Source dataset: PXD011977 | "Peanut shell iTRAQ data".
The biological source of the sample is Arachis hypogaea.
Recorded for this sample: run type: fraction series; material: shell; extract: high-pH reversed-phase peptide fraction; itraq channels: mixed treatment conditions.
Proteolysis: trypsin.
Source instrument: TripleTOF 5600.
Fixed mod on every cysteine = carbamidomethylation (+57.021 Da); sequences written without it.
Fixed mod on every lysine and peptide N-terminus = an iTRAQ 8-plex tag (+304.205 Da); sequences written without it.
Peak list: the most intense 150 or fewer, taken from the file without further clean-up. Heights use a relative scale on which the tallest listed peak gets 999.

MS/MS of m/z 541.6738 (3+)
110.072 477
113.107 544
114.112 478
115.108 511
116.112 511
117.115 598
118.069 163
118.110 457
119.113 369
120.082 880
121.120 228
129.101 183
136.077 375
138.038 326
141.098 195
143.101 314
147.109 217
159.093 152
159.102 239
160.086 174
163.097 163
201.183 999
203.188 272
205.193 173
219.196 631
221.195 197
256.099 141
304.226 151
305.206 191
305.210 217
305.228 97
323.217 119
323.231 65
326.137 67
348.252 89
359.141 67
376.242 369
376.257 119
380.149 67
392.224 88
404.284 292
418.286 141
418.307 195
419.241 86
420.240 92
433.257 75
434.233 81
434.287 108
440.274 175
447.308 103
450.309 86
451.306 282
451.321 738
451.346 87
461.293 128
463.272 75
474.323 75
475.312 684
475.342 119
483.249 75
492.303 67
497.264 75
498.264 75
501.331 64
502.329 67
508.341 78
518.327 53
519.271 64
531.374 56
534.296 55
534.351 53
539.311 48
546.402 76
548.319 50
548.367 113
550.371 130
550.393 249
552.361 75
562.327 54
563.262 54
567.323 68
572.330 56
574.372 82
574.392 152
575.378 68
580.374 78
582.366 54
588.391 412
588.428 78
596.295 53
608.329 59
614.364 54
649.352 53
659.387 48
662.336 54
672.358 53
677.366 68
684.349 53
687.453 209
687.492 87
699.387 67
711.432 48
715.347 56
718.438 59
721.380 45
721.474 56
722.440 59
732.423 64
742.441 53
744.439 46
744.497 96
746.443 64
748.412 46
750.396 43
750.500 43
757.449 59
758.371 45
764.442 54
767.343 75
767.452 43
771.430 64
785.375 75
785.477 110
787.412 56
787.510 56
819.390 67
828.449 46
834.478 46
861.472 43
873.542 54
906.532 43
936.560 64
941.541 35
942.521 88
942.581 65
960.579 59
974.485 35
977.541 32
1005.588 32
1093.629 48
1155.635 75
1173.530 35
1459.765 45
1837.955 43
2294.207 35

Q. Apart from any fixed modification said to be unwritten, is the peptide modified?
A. No, none to report.

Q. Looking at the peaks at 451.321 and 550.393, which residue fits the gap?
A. The interval measures 99.072 and matches valine (V), residue mass 99.068.

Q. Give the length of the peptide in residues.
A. 10 residues in total.

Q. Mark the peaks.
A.
- y(1), 451.32
- y(2), 550.39
- y(4), 750.50
- y(5)^2, 440.27
- y(6), 936.56
- y(7)^2, 518.33
- b(1), 376.26
- b(2), 475.31
- b(3), 588.39
- b(5), 744.50
- b(6), 873.54
- b(7), 960.58
- y(1)-NH3, 434.29
- a(1), 348.25
- tag reporter, 113.11
- tag reporter, 114.11
- tag reporter, 115.11
- tag reporter, 116.11
- tag reporter, 117.12
- tag reporter, 118.11
- tag reporter, 119.11
- tag reporter, 121.12

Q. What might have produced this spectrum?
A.
- AVLVGESIVK (99%)

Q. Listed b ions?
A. b1, b2, b3, b5, b6 and b7.

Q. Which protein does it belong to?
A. indole-3-glycerol-phosphate synthase (Ahy_B02g061400, A0A445AKZ4), residues 364 to 373 (shared; other genes: 3).